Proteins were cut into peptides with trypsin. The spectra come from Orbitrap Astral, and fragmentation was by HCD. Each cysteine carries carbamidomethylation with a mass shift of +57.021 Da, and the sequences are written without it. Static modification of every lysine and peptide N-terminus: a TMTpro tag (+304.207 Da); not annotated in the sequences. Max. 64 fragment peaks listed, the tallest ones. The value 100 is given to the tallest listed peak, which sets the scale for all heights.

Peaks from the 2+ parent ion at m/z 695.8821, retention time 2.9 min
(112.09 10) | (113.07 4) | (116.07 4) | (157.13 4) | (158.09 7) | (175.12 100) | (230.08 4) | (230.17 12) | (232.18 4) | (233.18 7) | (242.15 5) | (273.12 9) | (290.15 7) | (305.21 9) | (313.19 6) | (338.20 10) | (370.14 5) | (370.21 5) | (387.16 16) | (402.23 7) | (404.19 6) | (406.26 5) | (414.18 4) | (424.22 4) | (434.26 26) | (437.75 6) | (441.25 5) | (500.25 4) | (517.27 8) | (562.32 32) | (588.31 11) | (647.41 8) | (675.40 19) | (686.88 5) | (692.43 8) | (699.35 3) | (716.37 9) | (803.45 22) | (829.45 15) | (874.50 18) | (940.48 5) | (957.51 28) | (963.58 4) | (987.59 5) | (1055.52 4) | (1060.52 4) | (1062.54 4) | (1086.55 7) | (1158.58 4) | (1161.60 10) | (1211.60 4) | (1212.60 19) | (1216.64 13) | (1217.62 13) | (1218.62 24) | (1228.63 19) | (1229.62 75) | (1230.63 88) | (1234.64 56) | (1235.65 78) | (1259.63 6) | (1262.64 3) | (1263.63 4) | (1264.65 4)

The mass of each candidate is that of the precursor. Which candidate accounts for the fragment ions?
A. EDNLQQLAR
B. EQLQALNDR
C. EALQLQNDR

Result: B, EQLQALNDR. b and y ions matched: 4 for A, 15 for B and 7 for C.

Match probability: 0.99
Labelled peaks:
- 175.12: y1
- 562.32: b2
- 957.51: y8
- 434.26: b1
- 803.45: b4
- 675.40: b3
- 874.50: b5
- 387.16: y3-NH3
- 829.45: y7
- 1216.64: b8
- 588.31: y5
- 112.09: immonium R-NH3
- 273.12: y2-NH3
- 305.21: whole tag
- 716.37: y6
- 517.27: y4
- 647.41: a3
- 158.09: y1-NH3
- 290.15: y2
- 404.19: y3
- 313.19: int. LQA
- 686.88: p-H2O^2
- 242.15: int. QL
- 940.48: y8-NH3
- 406.26: a1
- 370.21: int. QLQ
- 987.59: b6
- 441.25: int. QLQA
- 230.08: int. ND
- 500.25: y4-NH3
- 699.35: y6-NH3